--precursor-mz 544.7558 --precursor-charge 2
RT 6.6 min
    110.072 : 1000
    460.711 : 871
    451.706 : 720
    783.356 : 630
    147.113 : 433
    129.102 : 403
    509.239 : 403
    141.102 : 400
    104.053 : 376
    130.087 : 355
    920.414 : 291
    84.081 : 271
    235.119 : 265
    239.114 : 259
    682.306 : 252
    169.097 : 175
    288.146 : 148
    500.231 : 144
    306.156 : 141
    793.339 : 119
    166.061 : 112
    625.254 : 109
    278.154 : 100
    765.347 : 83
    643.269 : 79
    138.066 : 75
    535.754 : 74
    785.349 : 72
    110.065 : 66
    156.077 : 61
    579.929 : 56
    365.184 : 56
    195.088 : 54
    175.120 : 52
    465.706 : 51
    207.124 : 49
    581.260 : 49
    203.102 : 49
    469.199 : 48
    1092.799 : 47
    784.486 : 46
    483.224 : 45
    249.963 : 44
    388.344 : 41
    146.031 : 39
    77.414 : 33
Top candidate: APHTTESSMK [near certain]
Theoretical neutral mass: 1087.4968 Da
Mass error: +0.2 ppm
Cleavages seen: 8 of 9
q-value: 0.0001
Order taken from the database: E6-S7
Fragment matches:
84.08 → K-17 immonium
104.05 → M immonium
110.07 → H immonium
129.10 → y1-18
130.09 → y1-17
141.10 → a2
147.11 → y1
169.10 → b2
203.10 → internal TT
207.12 → internal PH-28
235.12 → internal PH
239.11 → internal HT
278.15 → y2
288.15 → b3-18
306.16 → b3
365.18 → y3
451.71 → y8-18(2+)
460.71 → y8(2+)
500.23 → y9-18(2+)
509.24 → y9(2+)
535.75 → precursor-18(2+)
581.26 → y5
682.31 → y6
765.35 → y7-18
783.36 → y7
920.41 → y8

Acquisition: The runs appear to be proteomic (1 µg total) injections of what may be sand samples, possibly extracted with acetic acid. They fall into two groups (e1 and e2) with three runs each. The digesting enzyme was trypsin. The fragmentation method was HCD.